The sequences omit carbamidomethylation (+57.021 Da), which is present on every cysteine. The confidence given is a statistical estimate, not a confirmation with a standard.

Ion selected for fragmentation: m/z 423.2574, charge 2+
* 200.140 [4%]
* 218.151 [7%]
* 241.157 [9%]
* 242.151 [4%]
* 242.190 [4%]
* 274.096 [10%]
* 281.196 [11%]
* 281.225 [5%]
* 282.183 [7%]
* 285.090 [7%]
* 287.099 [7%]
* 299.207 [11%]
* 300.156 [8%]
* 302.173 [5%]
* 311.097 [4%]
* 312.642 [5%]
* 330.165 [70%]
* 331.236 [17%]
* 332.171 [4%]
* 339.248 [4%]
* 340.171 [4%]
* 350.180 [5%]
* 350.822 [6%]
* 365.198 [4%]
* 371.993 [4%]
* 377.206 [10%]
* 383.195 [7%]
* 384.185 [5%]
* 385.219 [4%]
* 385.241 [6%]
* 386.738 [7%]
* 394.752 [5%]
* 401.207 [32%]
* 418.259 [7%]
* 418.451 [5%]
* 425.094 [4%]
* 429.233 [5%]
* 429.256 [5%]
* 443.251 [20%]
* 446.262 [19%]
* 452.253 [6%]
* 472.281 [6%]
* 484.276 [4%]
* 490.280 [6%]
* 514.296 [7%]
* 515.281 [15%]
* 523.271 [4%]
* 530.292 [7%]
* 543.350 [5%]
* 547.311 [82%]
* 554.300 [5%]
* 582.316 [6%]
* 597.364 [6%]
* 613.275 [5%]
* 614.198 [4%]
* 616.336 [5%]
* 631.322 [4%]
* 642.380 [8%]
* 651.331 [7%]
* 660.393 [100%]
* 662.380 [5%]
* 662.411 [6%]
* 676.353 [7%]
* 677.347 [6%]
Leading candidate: GKITDLAK
Match confidence: almost certain, 99%
Could also be: n/a
Mods: none
Cleavages seen: 6 of 7
Measured neutral mass: 844.500 Da
Peak labels: {"218.151": "y2", "331.236": "y3", "446.262": "y4", "547.311": "y5", "660.393": "y6", "394.752": "y7++", "299.207": "b3", "515.281": "b5", "200.140": "y2-H2O", "429.233": "y4-NH3", "530.292": "y5-NH3", "642.380": "y6-H2O", "281.196": "b3-H2O", "282.183": "b3-NH3", "300.156": "int. DLA", "330.165": "int. ITD", "401.207": "int. TDLA", "443.251": "int. ITDL"}

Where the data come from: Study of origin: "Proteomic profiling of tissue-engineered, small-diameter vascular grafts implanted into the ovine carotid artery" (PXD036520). The sample analysed here came from Ovis aries. Proteomic profiling of biodegradable small-diameter tissue-engineered vascular grafts explanted from the sheep carotid artery after long-term implantation, to find molecular signatures of graft remodelling or failure. Grafts are compared with intact contralateral carotid arteries from the same animals. Proteolytic enzyme: trypsin. Note that the instrument was timsTOF Pro.